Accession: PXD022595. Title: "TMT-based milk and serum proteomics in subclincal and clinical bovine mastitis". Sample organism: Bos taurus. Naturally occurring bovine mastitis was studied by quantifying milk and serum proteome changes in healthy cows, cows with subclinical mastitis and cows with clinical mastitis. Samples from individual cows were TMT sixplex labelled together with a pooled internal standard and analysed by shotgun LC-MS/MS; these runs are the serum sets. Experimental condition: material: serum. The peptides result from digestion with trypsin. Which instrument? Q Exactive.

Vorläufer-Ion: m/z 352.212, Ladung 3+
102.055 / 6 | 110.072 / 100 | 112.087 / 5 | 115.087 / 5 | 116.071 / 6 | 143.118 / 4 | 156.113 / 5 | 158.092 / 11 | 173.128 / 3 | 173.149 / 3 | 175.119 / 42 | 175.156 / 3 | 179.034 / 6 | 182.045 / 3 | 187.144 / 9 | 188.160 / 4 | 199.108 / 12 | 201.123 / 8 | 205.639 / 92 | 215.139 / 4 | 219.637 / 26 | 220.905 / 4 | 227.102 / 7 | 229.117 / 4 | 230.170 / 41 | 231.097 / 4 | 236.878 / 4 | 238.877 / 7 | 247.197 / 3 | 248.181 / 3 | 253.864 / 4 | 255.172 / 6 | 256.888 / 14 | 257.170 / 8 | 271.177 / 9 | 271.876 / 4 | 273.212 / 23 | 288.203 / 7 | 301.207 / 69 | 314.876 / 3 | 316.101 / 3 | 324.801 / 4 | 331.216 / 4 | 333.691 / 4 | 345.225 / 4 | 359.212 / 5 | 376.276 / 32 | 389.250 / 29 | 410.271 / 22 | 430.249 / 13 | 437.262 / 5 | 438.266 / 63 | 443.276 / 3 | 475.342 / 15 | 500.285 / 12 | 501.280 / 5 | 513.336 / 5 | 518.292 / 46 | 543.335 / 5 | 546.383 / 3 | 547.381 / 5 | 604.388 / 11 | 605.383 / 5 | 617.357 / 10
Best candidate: [TMT6plex]-AHVETLR
Probability: 99%
Mods: a TMT 6/10/11-plex tag on the N-terminus; Elemental formula: C43[13C]4H80N13[15N]O13; Share of listed intensity explained: 62%; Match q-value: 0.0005; Source protein: Apolipoprotein A-I (APOA1, P15497); Location: 177-183; Species: Bos taurus; Precursor neutral mass: 1053.614 Da
Annotated peaks:
ion	m/z
H immonium	110.072
b1	301.207
b2	438.266
y4	518.292
y1	175.119
cleaved tag	230.170
y3	389.250
b2(2+)	219.637
a1	273.212
a2	410.271
y4-H2O	500.285
y1-NH3	158.092
y5	617.357
y2-NH3	271.177
internal TL-CO	187.144
internal VE-CO	201.123
y2	288.203
E immonium	102.055
R-NH3 immonium	112.087
internal TL	215.139
internal VE	229.117
b4(2+)	333.691
internal ET	231.097